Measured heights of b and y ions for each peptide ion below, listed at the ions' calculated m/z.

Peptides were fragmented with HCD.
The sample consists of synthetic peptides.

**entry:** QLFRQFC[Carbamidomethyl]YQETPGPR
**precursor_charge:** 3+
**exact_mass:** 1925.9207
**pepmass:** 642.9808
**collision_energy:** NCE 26
Mass;RA;Annotation
656.336;100;y_6
843.396;95;y_13^2
426.246;79;y_4
784.395;52;y_7
527.294;47;y_5
947.458;35;y_8
213.627;16;y_4^2
899.938;14;y_14^2
769.862;13;y_12^2
1107.489;13;y_9
980.477;11;b_7
1143.540;10;b_8
691.812;9;y_11^2
820.446;9;b_6
242.150;8;b_2
329.193;8;y_3
392.701;8;y_7^2
410.727;8;b_6^2
175.119;7;y_1
264.150;7;y_5^2
490.742;7;b_7^2
636.303;7;b_9^2
700.824;7;b_10^2
474.233;4;y_8^2
1254.557;4;y_10
572.274;3;b_8^2
673.378;3;b_5
545.319;2;b_4
//

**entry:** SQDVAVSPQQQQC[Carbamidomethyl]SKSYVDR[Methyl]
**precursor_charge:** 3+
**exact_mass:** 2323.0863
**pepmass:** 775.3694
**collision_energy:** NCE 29
Mass;RA;Annotation
862.905;100;y_14^2
819.389;67;y_13^2
947.957;65;y_16^2
331.125;52;b_3
912.442;46;b_9
216.098;34;b_2
1055.005;30;y_18^2
430.193;16;b_4
501.230;16;b_5
997.492;15;y_17^2
189.135;11;y_1
653.325;6;y_5
600.299;5;b_6
1028.483;5;y_8
1156.542;5;y_9
1284.600;5;y_10
706.833;2;y_11^2
868.452;2;y_7
1637.770;2;y_13
514.745;1;y_8^2
//

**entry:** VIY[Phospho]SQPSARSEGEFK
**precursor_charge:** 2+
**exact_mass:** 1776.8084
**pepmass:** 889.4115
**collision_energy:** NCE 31
Mass;RA;Annotation
1107.543;100;y_10
783.335;48;y_13^2
456.189;38;b_3
294.181;30;y_2
1322.634;22;y_12
1484.642;21;b_13
213.160;19;b_2
671.280;18;b_5
839.877;18;y_14^2
480.245;14;y_4
543.221;13;b_4
661.820;11;y_12^2
147.113;10;y_1
1235.601;10;y_11
1565.663;10;y_13
1010.490;8;y_9
852.421;7;y_7
923.458;6;y_8
1631.710;6;b_14
1298.578;5;b_11
554.275;3;y_10^2
609.288;3;y_5
816.359;3;b_14^2
696.320;2;y_6
742.825;2;b_13^2
//

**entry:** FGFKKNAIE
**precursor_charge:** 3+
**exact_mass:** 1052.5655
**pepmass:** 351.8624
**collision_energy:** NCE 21
Mass;RA;Annotation
453.763;100;b_8^2
148.060;48;y_1
351.711;12;y_6^2
205.097;11;b_2
425.245;9;y_7^2
702.414;9;y_6
397.221;8;b_7^2
793.436;8;b_7
261.145;4;y_2
361.703;2;b_6^2
//

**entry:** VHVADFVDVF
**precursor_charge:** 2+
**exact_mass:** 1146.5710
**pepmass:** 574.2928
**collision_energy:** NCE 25
Mass;RA;Annotation
883.431;100;b_8
166.086;36;y_1
442.219;29;b_8^2
982.499;28;b_9
669.336;20;b_6
768.404;15;b_7
265.155;12;y_2
384.706;10;b_7^2
336.203;4;b_3
522.267;4;b_5
491.753;3;b_9^2
237.135;2;b_2
407.240;2;b_4
380.182;1;y_3
//

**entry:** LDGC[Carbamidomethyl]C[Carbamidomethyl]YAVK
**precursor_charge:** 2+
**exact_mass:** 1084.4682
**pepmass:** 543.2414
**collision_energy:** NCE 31
Mass;RA;Annotation
857.364;100;y_7
972.391;96;y_8
229.118;37;b_2
147.113;29;y_1
640.312;29;y_5
317.218;16;y_3
246.181;14;y_2
480.282;14;y_4
800.343;13;y_6
286.140;8;b_3
400.675;6;y_6^2
429.186;2;y_7^2
446.170;1;b_4
//

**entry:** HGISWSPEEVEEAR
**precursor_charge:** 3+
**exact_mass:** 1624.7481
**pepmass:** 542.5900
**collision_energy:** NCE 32
Mass;RA;Annotation
732.352;100;y_6
479.727;94;y_8^2
668.315;81;b_6
504.241;72;y_4
603.310;69;y_5
958.448;67;y_8
861.395;56;y_7
246.156;33;y_2
375.199;22;y_3
581.283;22;b_5
395.204;20;b_4
308.172;19;b_3
195.088;18;b_2
894.410;18;b_8
175.119;17;y_1
1023.453;14;b_9
302.158;3;y_5^2
334.661;3;b_6^2
512.230;3;b_9^2
523.243;3;y_9^2
1045.480;3;y_9
291.145;2;b_5^2
447.709;2;b_8^2
//

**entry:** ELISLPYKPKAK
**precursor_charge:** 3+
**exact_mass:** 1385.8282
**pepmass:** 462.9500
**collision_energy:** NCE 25
Mass;RA;Annotation
416.258;100;y_7^2
516.316;84;y_9^2
572.858;41;y_10^2
472.800;19;y_8^2
831.509;13;y_7
443.298;7;y_4
243.134;6;b_2
147.113;2;y_1
218.150;2;y_2
571.393;2;y_5
734.456;2;y_6
629.400;1;y_11^2
//

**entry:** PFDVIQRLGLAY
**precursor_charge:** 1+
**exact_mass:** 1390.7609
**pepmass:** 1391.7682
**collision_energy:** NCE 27
Mass;RA;Annotation
1032.620;100;y_9
1210.694;20;b_11
856.468;12;b_7
1147.647;7;y_10
459.224;5;b_4
700.366;4;b_6
969.552;3;b_8
1139.657;3;b_10
//

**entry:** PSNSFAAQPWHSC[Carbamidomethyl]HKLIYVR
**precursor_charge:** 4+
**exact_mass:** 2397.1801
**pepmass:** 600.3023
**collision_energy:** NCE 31
Mass;RA;Annotation
798.417;100;y_12^2
656.851;40;y_10^2
663.419;26;y_5
550.335;19;y_4
604.273;19;b_6
532.614;15;y_12^3
749.890;15;y_11^2
933.483;15;y_15^2
588.321;14;y_9^2
185.092;12;b_2
175.119;11;y_1
437.251;11;y_3
897.965;10;y_14^2
1007.017;9;y_16^2
299.135;8;b_3
386.167;8;b_4
1175.635;8;y_9
675.310;7;b_7
803.368;7;b_8
791.514;6;y_6
438.236;5;y_10^3
533.235;5;b_5
622.658;5;y_15^3
1088.603;5;y_8
738.706;4;y_18^3
579.263;3;b_15^3
767.716;3;y_19^3
396.261;2;y_6^2
616.958;2;b_16^3
671.681;2;y_16^3
928.573;2;y_7
1050.533;2;y_17^2
274.187;1;y_2
//

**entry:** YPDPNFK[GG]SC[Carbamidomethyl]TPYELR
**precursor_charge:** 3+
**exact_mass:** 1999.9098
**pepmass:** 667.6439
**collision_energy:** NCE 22
Mass;RA;Annotation
677.362;100;y_5
662.785;33;b_10^2
813.391;28;y_12^2
778.409;25;y_6
339.184;23;y_5^2
1025.472;19;y_8
734.314;17;b_6
919.431;17;y_14^2
870.904;16;y_13^2
376.150;15;b_3
634.309;11;y_9^2
288.203;9;y_2
488.730;9;b_7^2
938.440;9;y_7
612.261;8;b_9^2
976.452;7;b_7
261.123;6;b_2
389.708;6;y_6^2
532.246;6;b_8^2
857.364;6;b_13^2
1324.563;6;b_10
469.724;4;y_7^2
513.240;4;y_8^2
580.309;4;y_4
587.246;4;b_5
707.843;4;y_10^2
1063.484;4;b_8
175.119;3;y_1
417.246;3;y_3
711.311;3;b_11^2
764.864;3;y_11^2
913.906;2;b_14^2
//

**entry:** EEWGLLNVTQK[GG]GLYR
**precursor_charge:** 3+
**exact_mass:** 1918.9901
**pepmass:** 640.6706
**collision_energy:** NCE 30
Mass;RA;Annotation
979.532;100;y_7
653.367;80;y_10^2
508.288;75;y_4
738.420;70;y_12^2
831.460;54;y_13^2
750.426;43;y_5
878.484;41;y_6
596.825;40;y_9^2
490.270;38;y_7^2
259.092;36;b_2
175.119;27;y_1
1192.643;27;y_9
1078.600;25;y_8
539.804;24;y_8^2
338.182;23;y_2
709.909;20;y_11^2
375.716;13;y_5^2
439.746;10;y_6^2
451.266;10;y_3
1305.727;7;y_10
502.193;6;b_4
615.277;5;b_5
445.172;3;b_3
728.361;2;b_6
842.404;2;b_7
941.473;2;b_8
//

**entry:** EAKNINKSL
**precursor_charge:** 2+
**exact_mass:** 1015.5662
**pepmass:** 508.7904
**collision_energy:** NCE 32
Mass;RA;Annotation
219.134;100;y_2
132.102;65;y_1
443.243;55;b_8^2
688.399;39;y_6
461.272;33;y_4
408.751;29;y_7^2
574.356;27;y_5
556.309;26;b_5
347.229;25;y_3
201.087;23;b_2
444.269;23;y_8^2
816.494;22;y_7
670.352;20;b_6
//

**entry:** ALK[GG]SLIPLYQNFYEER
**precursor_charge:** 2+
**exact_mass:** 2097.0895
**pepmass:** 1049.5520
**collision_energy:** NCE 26
Mass;RA;Annotation
1358.638;100;y_10
740.466;52;b_6
427.266;12;b_3
1471.722;12;y_11
627.382;11;b_5
1671.838;7;y_13
957.491;5;y_14^2
985.437;4;y_7
1148.501;4;y_8
1584.806;4;y_12
514.298;3;b_4
304.162;2;y_2
596.267;2;y_4
857.379;2;y_6
950.603;2;b_8
1113.667;2;b_9
175.119;1;y_1
433.204;1;y_3
743.336;1;y_5
1241.725;1;b_10
1261.585;1;y_9
//